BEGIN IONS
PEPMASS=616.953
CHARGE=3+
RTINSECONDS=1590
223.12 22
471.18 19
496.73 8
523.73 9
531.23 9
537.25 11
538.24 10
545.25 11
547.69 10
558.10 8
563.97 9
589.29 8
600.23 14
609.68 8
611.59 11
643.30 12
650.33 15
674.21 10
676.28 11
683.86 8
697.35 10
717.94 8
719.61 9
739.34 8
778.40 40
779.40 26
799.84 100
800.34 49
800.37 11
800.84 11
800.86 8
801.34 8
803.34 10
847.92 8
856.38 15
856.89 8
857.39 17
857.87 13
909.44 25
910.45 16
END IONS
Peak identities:
537.25,y4
650.33,y5 +I
778.40,y6 +Q
909.44,y7 +M
523.73,y8 2+ +H
676.28,y11 2+ +GSC[+57.0215]
799.84,y13 2+ +FT
856.38,y14 2+ +I
643.30,b6
803.34,b7 +C[+57.0215]
600.23,b10 2+ +HMQ
223.12,a2
471.18,b8 2+ or a4
779.40,y6 isotope
910.45,y7 isotope
Possible identities:
1. HIFTGSC[+57.0215]HMQIQFSR, 99%
Chemical formula: C80H121N25O22S2; Calculated mass: 1847.8559 Da; Share of listed intensity explained: 56%; Protein: Polypyrimidine tract-binding protein 1/2 (PTBP-A, A0AA51UAN1); Protein positions: 185-199; Precursor neutral mass: 1847.837 Da; Residues whose order the peaks leave open: F3-T4, G5-S6, Q12-R15

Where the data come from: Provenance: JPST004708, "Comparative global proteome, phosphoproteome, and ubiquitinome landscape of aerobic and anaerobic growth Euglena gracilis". The sample analysed here came from Euglena gracilis. Experimental condition: strain: NIES-48; material: cells; treatment: aerobic; medium: nitrogen-free modified Cramer-Myers medium pH 3.5; extract: K-epsilon-GG ubiquitin remnant peptide enrichment; method: timsTOF HT, 60 min gradient, DDA. Digestion of the proteins employed trypsin. Expect fragment mass errors of up to 0.5 m/z.